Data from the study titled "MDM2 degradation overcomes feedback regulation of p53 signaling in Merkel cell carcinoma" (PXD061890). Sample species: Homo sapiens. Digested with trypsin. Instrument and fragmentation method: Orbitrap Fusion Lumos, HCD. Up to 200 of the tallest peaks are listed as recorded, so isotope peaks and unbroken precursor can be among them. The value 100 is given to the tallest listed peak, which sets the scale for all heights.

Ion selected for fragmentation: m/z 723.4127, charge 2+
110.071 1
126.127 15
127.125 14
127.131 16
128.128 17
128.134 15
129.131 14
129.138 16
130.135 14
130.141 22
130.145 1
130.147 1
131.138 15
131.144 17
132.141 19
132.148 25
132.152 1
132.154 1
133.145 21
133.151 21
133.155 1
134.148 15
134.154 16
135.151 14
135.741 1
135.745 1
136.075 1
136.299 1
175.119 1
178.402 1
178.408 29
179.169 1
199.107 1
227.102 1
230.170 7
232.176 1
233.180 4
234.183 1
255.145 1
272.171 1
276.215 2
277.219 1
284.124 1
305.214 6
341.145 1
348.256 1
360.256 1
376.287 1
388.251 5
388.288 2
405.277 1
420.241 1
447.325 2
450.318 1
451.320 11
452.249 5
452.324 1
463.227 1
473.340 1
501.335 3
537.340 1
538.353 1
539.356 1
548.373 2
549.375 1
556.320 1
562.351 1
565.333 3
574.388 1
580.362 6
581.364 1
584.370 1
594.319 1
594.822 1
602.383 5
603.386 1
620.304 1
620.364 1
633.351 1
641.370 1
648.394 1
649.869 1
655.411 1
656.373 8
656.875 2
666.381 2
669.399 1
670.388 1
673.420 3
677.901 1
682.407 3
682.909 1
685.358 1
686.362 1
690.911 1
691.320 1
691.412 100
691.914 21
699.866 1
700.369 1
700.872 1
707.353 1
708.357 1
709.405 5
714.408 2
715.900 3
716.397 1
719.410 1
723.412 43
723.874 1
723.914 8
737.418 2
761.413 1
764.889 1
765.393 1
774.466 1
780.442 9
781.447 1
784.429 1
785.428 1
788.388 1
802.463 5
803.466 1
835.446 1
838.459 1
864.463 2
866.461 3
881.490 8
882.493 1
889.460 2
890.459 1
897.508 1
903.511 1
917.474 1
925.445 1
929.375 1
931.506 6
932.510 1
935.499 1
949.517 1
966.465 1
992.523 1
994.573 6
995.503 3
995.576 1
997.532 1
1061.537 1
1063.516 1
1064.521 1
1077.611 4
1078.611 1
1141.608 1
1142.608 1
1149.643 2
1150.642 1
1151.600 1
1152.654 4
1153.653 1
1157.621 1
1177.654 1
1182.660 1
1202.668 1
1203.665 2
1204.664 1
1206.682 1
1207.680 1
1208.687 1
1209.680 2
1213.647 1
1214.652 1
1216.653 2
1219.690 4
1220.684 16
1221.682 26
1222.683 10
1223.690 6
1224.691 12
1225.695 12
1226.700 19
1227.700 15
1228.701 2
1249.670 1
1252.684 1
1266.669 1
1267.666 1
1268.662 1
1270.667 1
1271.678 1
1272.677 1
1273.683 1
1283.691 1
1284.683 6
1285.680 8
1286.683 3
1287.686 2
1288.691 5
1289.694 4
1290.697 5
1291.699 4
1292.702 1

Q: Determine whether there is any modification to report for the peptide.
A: Yes. Reportable: a TMTpro tag on the N-terminus, oxidation on M1 and a TMTpro tag on K7.

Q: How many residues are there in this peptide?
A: Length: 7 residues.

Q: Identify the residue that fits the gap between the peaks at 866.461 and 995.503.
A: The residue matching the gap of 129.042 is glutamate (E), residue mass 129.043.

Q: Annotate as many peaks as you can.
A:
126.13,reporter ion
127.13,reporter ion
127.13,reporter ion
128.13,reporter ion
128.13,reporter ion
129.13,reporter ion
129.14,reporter ion
130.14,reporter ion
130.14,reporter ion
130.15,reporter ion
130.15,reporter ion
131.14,reporter ion
131.14,reporter ion
132.14,reporter ion
132.15,reporter ion
132.15,reporter ion
132.15,reporter ion
133.15,reporter ion
133.15,reporter ion
133.16,reporter ion
134.15,reporter ion
134.15,reporter ion
135.15,reporter ion
305.21,whole tag
451.32,y1
452.25,b1
452.32,y1 M+1
501.34,b2-CH4SO
537.34,a2
562.35,y2-H2O
565.33,b2
580.36,y2
581.36,y2 M+1
602.38,b3-CH4SO
603.39,b3-CH4SO M+1
666.38,b3
673.42,b4-CH4SO
691.41,parent-CH4SO²⁺
691.91,parent-CH4SO²⁺ M+1
709.41,y3
714.41,parent-H2O²⁺
719.41,b4-H2O
723.41,parent²⁺
723.91,parent²⁺ M+1
737.42,b4
780.44,y4
781.45,y4 M+1
802.46,b5-CH4SO
803.47,b5-CH4SO M+1
864.46,y5-NH3
866.46,b5
881.49,y5
882.49,y5 M+1
931.51,b6-CH4SO
932.51,b6-CH4SO M+1
994.57,y6
995.50,b6
995.58,y6 M+1

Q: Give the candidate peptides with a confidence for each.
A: (tmtpro)-M(ox)LTAEEK(tmtpro) (99%)